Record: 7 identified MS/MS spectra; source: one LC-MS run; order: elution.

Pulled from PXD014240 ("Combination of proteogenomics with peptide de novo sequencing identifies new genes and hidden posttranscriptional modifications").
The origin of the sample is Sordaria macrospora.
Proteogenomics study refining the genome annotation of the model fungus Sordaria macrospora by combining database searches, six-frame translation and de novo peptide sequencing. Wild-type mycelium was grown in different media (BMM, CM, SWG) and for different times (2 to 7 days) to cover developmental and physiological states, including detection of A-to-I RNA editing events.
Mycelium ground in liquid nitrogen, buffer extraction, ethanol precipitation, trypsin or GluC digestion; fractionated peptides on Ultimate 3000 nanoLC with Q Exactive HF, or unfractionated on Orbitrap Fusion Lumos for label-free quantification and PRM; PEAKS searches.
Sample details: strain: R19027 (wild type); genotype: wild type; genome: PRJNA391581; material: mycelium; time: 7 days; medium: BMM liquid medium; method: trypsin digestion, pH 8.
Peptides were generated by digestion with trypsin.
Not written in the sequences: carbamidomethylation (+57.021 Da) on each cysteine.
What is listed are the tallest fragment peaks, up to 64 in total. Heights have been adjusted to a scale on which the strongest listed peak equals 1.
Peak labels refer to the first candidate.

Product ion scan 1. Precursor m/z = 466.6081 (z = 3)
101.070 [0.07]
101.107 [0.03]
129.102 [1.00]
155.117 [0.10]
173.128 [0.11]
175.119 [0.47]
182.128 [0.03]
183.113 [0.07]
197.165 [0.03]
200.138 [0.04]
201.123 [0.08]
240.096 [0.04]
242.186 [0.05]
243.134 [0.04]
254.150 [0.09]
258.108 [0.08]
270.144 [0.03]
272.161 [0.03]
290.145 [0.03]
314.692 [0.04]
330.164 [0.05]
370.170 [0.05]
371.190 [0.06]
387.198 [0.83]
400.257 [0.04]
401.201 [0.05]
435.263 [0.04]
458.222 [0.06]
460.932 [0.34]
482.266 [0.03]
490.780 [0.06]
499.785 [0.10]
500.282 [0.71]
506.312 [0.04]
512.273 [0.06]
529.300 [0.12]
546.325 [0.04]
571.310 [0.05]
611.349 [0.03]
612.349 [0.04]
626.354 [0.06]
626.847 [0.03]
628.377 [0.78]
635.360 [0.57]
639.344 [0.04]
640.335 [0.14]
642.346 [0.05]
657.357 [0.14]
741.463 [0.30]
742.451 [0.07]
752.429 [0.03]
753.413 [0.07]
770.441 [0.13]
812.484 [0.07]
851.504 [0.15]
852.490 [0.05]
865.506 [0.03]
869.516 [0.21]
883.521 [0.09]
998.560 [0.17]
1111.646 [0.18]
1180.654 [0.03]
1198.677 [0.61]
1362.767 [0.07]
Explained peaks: y1 175.119, y2 290.145, y3 387.198, y4 500.282, y5 628.377, y5 2+ 314.692, y6 741.463, y7 869.516, y7 2+ 435.263, y8 998.560, y8 2+ 499.785, y9 1111.646, y10 1198.677, y11 2+ 635.360, b2 200.138, b4 400.257, b5 529.300, b6 657.357, b7 770.441, b9 2+ 506.312, b11 2+ 612.349, y3-NH3 370.170, y4-H2O 482.266, y5-NH3 611.349, y7-H2O 851.504, y7-NH3 852.490, y8-H2O 2+ 490.780, y10-H2O 1180.654, y11-H2O 2+ 626.354, y11-NH3 2+ 626.847, b2-H2O 182.128, b2-NH3 183.113, b3-NH3 270.144, b5-NH3 512.273, b6-H2O 639.344, b6-NH3 640.335, b7-H2O 752.429, b7-NH3 753.413, b10-NH3 2+ 546.325, a1 101.107, precursor-NH3 3+ 460.932, internal SL-CO 173.128, internal SL 201.123, internal EQ-H2O 240.096, internal IK 242.186, internal LE 243.134, internal ASL-H2O 254.150, internal EQ 258.108, internal ASL 272.161, internal SLE 330.164, internal LEQ 371.190, internal ASLE 401.201, internal SLEQ 458.222, Imm-Q 101.070
Sequences that fit:
#1 KASLEQIKLPDR [firm]
Modified residues: none; Matched intensity: 83%; Residues whose order the peaks leave open: none

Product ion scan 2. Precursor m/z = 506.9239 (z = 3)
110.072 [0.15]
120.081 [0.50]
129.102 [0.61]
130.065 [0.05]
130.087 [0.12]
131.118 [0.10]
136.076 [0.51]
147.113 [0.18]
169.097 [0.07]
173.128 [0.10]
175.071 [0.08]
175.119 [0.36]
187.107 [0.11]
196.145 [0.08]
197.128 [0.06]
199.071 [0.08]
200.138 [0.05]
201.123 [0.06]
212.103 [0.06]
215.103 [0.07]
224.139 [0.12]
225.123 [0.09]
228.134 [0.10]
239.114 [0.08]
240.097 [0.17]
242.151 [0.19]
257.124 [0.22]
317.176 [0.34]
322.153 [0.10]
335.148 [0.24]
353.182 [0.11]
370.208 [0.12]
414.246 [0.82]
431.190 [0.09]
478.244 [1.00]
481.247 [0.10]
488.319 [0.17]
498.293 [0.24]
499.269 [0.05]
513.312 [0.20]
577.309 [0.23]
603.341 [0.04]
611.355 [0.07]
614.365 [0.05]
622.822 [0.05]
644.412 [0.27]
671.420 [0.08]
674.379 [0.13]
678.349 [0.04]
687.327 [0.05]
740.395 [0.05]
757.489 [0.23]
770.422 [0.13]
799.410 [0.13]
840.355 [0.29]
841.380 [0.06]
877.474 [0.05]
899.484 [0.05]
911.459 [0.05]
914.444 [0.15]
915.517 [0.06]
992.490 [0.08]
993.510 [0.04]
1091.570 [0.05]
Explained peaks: y1 175.119, y2 322.153, y4 478.244, y5 577.309, y6 678.349, b2 242.151, b3 370.208, b5 611.355, y4-CH4SO 414.246, y5-CH4SO 513.312, y6-CH4SO 614.365, b2-H2O 224.139, b2-NH3 225.123, b3-NH3 353.182, b4-NH3 481.247
Sequences that fit:
#1 LQQQIDDTVGVM(+15.99)R [firm]
Modified residues: oxidation on M12; Matched intensity: 35%; Residues whose order the peaks leave open: L1-Q2, Q4-I5, G10-V11

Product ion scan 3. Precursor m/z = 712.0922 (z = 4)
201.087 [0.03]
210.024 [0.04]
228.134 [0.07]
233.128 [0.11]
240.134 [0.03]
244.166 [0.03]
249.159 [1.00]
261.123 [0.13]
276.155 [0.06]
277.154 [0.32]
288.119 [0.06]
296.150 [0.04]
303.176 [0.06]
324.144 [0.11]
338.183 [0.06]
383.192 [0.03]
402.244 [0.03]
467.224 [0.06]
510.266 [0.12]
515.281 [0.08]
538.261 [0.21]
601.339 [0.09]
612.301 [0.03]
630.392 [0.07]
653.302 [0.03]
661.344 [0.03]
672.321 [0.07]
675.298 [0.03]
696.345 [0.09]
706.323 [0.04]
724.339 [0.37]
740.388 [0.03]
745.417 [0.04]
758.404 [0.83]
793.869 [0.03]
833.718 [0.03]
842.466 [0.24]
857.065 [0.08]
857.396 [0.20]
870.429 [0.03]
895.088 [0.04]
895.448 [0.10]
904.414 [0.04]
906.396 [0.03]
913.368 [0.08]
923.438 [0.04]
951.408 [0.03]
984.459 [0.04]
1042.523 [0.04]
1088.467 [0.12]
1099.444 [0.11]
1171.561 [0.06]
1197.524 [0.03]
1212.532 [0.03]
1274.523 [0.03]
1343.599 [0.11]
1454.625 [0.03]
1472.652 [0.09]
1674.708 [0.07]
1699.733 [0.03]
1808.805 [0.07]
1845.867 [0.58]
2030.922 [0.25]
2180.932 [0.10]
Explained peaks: y2 276.155, y6 661.344, y7 758.404, y8 895.448, y9 1042.523, y10 1171.561, y12 1343.599, y12 2+ 672.321, y13 1472.652, y16 1845.867, y16 2+ 923.438, y22 3+ 857.065, b2 277.154, b22 3+ 857.396, y7-H2O 740.388, y13-H2O 1454.625, a2 249.159, internal AE 201.087, internal NI 228.134, internal PY-CO 233.128, internal PY 261.123, internal AES 288.119, internal HW-CO 296.150, internal HW 324.144, internal ESLH 467.224, internal PYIEGD 675.298
Sequences that fit:
#1 YLAESLHWPYIEGDEFHPSANIEK [good]
Modified residues: none; Matched intensity: 60%; Residues whose order the peaks leave open: Y1-L2, A3-W8, P9-I11, G13-D14, S19-I22, E23-K24

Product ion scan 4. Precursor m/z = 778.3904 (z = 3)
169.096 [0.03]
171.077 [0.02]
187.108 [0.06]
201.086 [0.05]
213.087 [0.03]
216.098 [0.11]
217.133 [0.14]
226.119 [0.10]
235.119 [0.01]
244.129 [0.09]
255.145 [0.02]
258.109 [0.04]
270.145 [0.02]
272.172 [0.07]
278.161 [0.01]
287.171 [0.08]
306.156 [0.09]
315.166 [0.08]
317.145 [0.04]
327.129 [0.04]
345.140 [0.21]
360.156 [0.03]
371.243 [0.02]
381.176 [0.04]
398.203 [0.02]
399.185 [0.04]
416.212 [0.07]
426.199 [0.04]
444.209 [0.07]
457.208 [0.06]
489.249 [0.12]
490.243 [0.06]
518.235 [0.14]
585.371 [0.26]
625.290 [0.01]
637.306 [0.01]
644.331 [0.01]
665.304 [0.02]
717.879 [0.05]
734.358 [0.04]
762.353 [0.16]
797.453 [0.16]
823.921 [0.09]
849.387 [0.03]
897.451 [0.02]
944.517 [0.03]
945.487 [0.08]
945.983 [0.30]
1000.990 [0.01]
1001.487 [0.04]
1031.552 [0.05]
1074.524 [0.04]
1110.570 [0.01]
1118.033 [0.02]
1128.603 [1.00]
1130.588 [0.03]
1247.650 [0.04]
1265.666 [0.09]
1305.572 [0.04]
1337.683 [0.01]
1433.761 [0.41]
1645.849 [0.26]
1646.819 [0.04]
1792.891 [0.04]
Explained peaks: y2 272.172, y3 371.243, y5 585.371, y7 797.453, y8 944.517, y9 1031.552, y10 1128.603, y11 1265.666, y13 1433.761, y15 1645.849, y16 1792.891, y17 2+ 945.487, b2 187.108, b3 244.129, b4 315.166, b5 444.209, y2-NH3 255.145, y11-H2O 1247.650, y18-H2O 2+ 1000.990, y18-NH3 2+ 1001.487, b2-H2O 169.096, b3-H2O 226.119, b5-H2O 426.199, a4 287.171, a5 416.212, internal AE 201.086, internal PD 213.087, internal SGA 216.098, internal HP 235.119, internal GAE 258.109, internal PAH 306.156, internal SGAE 345.140, internal FPD 360.156, internal PDPA 381.176, internal PFPD 457.208, internal PAHPS 490.243, internal PDPAH 518.235, internal PAHPSF 637.306
Sequences that fit:
#1 VSGAEPFPDPAHPSFPDTIVPR [firm]
Modified residues: none; Matched intensity: 75%; Residues whose order the peaks leave open: V1-S2, P8-D9, P10-A11, P16-D17, T18-I19, P21-R22

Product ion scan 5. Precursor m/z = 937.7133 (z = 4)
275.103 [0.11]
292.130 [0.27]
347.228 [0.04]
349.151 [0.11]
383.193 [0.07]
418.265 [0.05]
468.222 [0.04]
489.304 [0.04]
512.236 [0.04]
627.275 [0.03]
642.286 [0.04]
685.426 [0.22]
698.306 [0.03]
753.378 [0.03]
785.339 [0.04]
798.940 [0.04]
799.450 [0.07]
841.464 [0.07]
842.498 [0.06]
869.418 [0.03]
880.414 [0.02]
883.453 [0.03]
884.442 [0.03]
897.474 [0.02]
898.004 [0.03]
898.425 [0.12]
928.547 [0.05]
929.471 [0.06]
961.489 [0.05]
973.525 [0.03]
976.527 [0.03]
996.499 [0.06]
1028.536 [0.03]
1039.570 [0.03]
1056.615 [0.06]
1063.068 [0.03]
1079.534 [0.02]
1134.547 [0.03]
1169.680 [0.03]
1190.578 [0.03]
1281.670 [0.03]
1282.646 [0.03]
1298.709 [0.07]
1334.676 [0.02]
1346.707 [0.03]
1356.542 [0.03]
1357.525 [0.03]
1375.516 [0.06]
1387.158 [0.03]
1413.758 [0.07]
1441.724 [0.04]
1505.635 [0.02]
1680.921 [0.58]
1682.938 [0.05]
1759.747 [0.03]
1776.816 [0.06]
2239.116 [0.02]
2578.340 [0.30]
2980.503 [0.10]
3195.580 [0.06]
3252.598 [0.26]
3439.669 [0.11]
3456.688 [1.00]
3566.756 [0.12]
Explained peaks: y3 347.228, y4 418.265, y5 489.304, y7 685.426, y9 928.547, y10 1056.615, y11 1169.680, y12 1298.709, y13 1413.758, y16 1680.921, y19 2+ 976.527, y22 2239.116, y25 2578.340, y29 2980.503, y31 3195.580, y32 3252.598, y34 3456.688, b2 292.130, b3 349.151, b33 3+ 1134.547, y10-NH3 1039.570, y34-NH3 3439.669, y35-H2O 3566.756, b2-NH3 275.103, internal PGLD 383.193, internal PGLDE 512.236, internal PKNDGD 627.275
Sequences that fit:
#1 YQGFGNTVSSEPKNDGDASLPGLDELQKDPVAALSK [firm]
Modified residues: none; Matched intensity: 73%; Residues whose order the peaks leave open: Y1-Q2, N6-T7, V8-E11, P12-N14, D15-D17, A18-L20, P21-L23, K28-D29, P30-V31, L34-K36

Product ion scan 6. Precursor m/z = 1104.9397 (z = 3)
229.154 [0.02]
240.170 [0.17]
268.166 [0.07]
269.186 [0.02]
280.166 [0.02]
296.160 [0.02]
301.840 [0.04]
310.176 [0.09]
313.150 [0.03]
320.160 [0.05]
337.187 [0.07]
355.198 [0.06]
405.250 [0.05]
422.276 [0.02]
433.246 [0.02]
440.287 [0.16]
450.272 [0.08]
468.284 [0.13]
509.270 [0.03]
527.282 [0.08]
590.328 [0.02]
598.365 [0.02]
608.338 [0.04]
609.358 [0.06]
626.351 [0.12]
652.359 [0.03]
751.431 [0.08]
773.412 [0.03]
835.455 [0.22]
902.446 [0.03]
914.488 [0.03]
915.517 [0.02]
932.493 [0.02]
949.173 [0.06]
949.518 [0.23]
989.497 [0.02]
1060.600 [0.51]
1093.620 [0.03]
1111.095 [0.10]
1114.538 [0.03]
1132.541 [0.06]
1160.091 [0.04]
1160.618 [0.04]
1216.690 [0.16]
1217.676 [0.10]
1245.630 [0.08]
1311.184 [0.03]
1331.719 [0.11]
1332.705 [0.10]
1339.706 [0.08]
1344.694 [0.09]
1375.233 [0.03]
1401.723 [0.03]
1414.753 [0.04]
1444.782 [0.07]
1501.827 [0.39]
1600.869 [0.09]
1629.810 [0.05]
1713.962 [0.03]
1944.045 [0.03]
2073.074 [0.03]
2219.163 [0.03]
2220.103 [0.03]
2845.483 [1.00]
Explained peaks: y2 310.176, y5 609.358, y7 835.455, y9 1060.600, y11 1216.690, y12 1331.719, y13 1444.782, y14 1501.827, y14 2+ 751.431, y15 1600.869, y16 1713.962, y18 1944.045, y19 2073.074, y27 2845.483, b4 355.198, b5 468.284, b12 1093.620, y27-NH3 2+ 1414.753, b4-H2O 337.187, b5-H2O 450.272, a5 440.287, internal IGP 268.166, internal PAGS 313.150, internal VPKP 422.276, internal PAGSTL 527.282
Sequences that fit:
#1 SIGPIPAGSTLVFETELVGIDGVPKPESIVYK [good]
Modified residues: none; Matched intensity: 64%; Residues whose order the peaks leave open: S1-P4, P6-V12, T15-E16, G22-V23, P24-K25, P26-E27, S28-V30, Y31-K32

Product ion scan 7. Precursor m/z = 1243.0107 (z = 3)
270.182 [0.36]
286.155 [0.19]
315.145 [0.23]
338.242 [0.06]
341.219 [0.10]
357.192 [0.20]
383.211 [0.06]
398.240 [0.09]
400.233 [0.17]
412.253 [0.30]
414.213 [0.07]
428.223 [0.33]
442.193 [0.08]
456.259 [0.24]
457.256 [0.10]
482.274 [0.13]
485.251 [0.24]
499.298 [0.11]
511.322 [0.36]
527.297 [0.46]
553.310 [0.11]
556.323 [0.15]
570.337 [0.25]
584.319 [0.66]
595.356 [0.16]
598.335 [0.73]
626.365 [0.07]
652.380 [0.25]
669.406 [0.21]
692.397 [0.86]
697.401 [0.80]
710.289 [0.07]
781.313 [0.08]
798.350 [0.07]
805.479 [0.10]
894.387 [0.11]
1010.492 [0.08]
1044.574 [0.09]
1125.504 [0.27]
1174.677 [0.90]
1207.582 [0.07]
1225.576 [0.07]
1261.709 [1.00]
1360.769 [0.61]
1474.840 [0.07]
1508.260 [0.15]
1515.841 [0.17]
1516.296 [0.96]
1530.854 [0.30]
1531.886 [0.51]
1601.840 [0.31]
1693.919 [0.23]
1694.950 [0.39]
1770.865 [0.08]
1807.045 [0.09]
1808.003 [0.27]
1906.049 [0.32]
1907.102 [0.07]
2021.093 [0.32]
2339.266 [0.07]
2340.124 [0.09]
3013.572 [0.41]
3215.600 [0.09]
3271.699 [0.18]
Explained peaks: y5 595.356, y6 692.397, y7 805.479, y11 1174.677, y12 1261.709, y13 1360.769, y16 1693.919, y17 1807.045, y19 2021.093, y29 2+ 1515.841, y32 3271.699, b3 270.182, b4 456.259, b5 527.297, b6 584.319, b7 697.401, y29-NH3 3013.572, a5 499.298, a6 556.323, a7 669.406, internal VW 286.155, internal WAG 315.145, internal VWA 357.192, internal NALV 398.240, internal VWAG 414.213, internal PSQE 442.193
Sequences that fit:
#1 AVVWAGLPSQENGNALVDVLYGLVSPSGKLPYTIAK [good]
Modified residues: none; Matched intensity: 53%; Residues whose order the peaks leave open: A1-V3, P8-V17, D18-V19, Y21-L23, P26-K29, Y32-K36